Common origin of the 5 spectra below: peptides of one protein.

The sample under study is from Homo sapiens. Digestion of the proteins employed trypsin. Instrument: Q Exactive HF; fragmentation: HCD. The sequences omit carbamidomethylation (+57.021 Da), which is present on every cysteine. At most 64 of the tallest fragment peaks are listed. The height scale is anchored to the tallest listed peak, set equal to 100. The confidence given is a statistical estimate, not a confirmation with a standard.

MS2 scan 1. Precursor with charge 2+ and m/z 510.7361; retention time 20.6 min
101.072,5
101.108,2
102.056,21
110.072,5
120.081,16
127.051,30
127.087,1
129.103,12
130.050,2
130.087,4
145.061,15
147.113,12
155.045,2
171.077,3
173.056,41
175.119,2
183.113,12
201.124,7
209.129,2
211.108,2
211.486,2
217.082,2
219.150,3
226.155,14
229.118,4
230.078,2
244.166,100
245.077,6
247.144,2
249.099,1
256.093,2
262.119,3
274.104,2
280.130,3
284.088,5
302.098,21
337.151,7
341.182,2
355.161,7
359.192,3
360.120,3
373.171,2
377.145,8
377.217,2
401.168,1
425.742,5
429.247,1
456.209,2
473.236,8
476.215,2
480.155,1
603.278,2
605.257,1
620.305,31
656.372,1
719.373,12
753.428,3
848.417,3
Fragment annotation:
immonium K 101.108
immonium E 102.056
immonium F 120.081
y1-H2O 129.103
y1-NH3 130.087
a2 145.061
y1 147.113
b2-H2O 155.045
b2 173.056
internal EV-CO 201.124
internal EV-H2O 211.108
internal DE-CO 217.082
internal VF-CO 219.150
y2-H2O 226.155
internal EV 229.118
internal ND 230.078
y2 244.166
internal DE 245.077
internal VF 247.144
internal FN 262.119
a3 274.104
b3-H2O 284.088
b3 302.098
y3-H2O 341.182
y3 359.192
a4 373.171
internal FND 377.145
b4 401.168
y4-NH3 456.209
y4 473.236
internal VFND 476.215
y5-NH3 603.278
y5 620.305
y6 719.373
y7 848.417
ID: GDEVFNDPK
How sure: very strong

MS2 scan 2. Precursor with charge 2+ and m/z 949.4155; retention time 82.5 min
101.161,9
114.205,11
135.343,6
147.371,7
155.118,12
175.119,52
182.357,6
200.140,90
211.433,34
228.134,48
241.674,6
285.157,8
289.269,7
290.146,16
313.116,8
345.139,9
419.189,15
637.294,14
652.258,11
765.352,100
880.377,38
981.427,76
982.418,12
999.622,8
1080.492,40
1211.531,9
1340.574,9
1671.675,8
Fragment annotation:
y1 175.119
a2 200.140
b2 228.134
b3 285.157
y2 290.146
internal TDQ 345.139
y3 419.189
y5 637.294
y6 765.352
y7 880.377
y8 981.427
y9 1080.492
y10 1211.531
y11 1340.574
ID: NLGTGDEMVTDQAFEDR
How sure: very strong

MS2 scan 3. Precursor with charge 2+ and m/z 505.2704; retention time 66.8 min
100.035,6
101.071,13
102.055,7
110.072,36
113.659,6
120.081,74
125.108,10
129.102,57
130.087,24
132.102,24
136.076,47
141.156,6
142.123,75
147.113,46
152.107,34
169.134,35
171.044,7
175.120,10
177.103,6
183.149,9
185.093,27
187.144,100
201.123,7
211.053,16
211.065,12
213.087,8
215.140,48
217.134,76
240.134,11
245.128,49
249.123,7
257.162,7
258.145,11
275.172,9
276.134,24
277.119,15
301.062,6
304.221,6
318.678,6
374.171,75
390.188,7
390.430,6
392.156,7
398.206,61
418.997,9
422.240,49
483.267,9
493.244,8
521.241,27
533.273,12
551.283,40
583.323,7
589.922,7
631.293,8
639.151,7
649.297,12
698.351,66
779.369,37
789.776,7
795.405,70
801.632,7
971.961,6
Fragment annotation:
immonium Q 101.071
immonium E 102.055
immonium F 120.081
y1-H2O 129.102
y1-NH3 130.087
y1 147.113
a2 187.144
b2 215.140
internal PF-CO 217.134
internal PF 245.128
internal FE-CO 249.123
y2-H2O 257.162
y2-NH3 258.145
y2 275.172
internal FQ 276.134
internal FE 277.119
internal PFE 374.171
y6^2 398.206
y3 422.240
internal PFEF 521.241
y4-H2O 533.273
y4 551.283
internal PFEFQ 649.297
y5 698.351
y6 795.405
ID: LTPFEFQK
How sure: very strong

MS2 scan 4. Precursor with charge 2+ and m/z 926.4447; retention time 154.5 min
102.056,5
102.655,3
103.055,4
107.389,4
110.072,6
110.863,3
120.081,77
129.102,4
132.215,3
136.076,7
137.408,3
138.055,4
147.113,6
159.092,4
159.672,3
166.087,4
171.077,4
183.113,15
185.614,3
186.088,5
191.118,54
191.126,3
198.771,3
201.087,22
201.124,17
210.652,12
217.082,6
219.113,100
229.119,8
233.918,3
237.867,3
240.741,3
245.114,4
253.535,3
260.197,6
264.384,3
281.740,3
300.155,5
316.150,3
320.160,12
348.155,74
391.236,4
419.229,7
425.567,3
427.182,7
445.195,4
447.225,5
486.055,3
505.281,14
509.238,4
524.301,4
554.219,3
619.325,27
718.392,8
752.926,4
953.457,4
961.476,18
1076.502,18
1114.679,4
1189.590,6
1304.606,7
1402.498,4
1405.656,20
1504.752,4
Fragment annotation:
immonium E 102.056
immonium F 120.081
y1-H2O 129.102
y1 147.113
internal VT-H2O 183.113
a2 191.118
internal AE 201.087
internal VT 201.124
internal TD 217.082
b2 219.113
internal EV 229.119
y2 260.197
internal AEV 300.155
internal VTD 316.150
a3 320.160
b3 348.155
y3 391.236
a4 419.229
internal EVTD 445.195
b4 447.225
y4 505.281
y5 619.325
y6 718.392
y8 961.476
y9 1076.502
y10 1189.590
y11 1304.606
y12 1405.656
y13 1504.752
ID: FAEVTDLDNEVNNMLK
How sure: very strong

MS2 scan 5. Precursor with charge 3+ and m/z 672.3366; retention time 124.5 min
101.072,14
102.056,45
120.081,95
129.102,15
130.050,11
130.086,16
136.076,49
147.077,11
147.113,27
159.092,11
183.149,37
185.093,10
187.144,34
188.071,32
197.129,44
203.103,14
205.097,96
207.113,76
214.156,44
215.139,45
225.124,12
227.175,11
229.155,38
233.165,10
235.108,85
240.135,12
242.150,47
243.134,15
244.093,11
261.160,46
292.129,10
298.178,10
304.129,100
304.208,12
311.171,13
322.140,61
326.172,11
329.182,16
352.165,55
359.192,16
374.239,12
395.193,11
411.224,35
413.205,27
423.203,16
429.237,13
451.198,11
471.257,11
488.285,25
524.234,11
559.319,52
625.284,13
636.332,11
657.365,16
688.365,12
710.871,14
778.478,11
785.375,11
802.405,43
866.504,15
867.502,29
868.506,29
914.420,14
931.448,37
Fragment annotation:
a1 101.072
immonium E 102.056
y1-H2O 129.102
y1-NH3 130.086
y1 147.113
a2 214.156
b2-NH3 225.124
b2 242.150
internal LSP 298.178
b3-H2O 311.171
internal PLD 326.172
b3 329.182
y3 374.239
internal SPLD 413.205
y4-NH3 471.257
y4 488.285
y5 559.319
b6-H2O 636.332
y6 688.365
y7-NH3 785.375
y7 802.405
y8-NH3 914.420
y8 931.448
ID: QLSPLDSETLENEANNIK
How sure: very strong

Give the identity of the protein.
Laminin subunit gamma-1 (LAMC1, P11047).